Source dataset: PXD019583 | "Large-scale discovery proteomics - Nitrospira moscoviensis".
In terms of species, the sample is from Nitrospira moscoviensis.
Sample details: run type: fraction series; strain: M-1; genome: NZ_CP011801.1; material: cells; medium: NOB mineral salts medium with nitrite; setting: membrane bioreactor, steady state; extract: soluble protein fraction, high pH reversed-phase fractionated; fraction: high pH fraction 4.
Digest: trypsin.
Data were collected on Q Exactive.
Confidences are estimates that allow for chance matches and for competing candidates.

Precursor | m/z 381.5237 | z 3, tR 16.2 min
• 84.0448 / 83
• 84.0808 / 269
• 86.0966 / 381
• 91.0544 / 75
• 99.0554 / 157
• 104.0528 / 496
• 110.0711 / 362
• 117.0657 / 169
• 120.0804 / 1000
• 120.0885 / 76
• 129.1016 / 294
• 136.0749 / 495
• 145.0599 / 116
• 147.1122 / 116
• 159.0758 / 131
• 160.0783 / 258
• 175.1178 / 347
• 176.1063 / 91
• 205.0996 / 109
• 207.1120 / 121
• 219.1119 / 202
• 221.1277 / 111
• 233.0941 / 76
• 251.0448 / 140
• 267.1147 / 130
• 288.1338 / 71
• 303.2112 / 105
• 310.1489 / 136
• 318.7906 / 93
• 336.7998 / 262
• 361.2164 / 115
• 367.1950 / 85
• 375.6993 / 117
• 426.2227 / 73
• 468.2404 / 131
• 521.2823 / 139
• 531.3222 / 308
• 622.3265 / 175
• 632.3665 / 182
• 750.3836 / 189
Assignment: GSFTGATSMKR
Certainty: almost certain
Competing matches: nothing close
Formula: C47H79N15O16S
Backbone bonds with an ion: 7 of 10
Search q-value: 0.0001
Protein: Nitrogen assimilation regulatory protein NtrX (ntrX, A0A0K2G9K9)
Location: 215-225
Observed mass: 1141.549 Da
Fragment matches: 175.12 -> y1 | 303.21 -> y2 | 521.28 -> y4 | 622.33 -> y5 | 750.38 -> y7 | 375.70 -> y7++ | 426.22 -> y8++ | 145.06 -> b2 | 117.07 -> a2 | 84.08 -> imm(K-NH3) | 104.05 -> imm(M) | 120.08 -> imm(F)